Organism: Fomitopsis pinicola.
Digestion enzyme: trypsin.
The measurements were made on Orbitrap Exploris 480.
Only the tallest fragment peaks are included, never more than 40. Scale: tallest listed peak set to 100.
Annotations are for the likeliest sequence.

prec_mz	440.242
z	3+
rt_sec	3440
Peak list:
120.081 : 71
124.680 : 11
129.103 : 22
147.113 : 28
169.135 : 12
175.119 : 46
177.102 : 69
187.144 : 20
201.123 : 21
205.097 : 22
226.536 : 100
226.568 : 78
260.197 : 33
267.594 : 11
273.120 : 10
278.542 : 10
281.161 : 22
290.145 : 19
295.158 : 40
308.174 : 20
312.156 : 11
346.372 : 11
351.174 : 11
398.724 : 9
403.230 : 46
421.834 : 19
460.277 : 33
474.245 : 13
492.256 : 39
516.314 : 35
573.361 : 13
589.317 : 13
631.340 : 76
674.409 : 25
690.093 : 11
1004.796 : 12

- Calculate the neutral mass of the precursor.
  By the relation M = (m/z − 1.00728) × 3, M is 1317.704 Da.

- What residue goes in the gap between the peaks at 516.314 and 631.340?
  The distance between the peaks is 115.026, which fits the residue mass of aspartate (D), 115.027.

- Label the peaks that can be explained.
  y1+ +R	175.119
y2+ +D	290.145
y3+ +L	403.230
y4+ +L	516.314
y5+ +D	631.340
b5+	492.256
b6++ +P	295.158
y2-NH3+	273.120
b5-H2O+	474.245
int(HGL)	308.174
int(PVD)	312.156

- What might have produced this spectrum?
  {"SPHGLPVDLLDR": "99%"}